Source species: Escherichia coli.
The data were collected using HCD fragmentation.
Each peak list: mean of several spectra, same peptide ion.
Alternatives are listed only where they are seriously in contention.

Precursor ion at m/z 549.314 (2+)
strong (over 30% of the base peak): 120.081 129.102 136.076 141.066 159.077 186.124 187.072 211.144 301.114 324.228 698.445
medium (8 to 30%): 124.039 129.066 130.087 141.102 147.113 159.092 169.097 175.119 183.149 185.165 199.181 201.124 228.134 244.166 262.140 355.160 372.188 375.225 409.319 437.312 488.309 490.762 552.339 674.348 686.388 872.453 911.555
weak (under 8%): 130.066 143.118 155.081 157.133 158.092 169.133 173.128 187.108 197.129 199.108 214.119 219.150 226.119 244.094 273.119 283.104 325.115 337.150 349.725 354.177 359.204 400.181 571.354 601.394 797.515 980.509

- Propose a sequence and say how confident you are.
  GENVPLLIDK
Match confidence: high

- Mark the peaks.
  y1 147.113, y2 262.140, y3 375.225, y4 488.309, y5 601.394, y6 698.445, y6^2 349.725, y7 797.515, y8 911.555, b2 187.072, b3 301.114, b4 400.181, y1-H2O 129.102, y1-NH3 130.087, b3-H2O 283.104, a2 159.077, a3 273.119, a4 372.188, internal PLL 324.228, internal PLLI 437.312, internal PLLID 552.339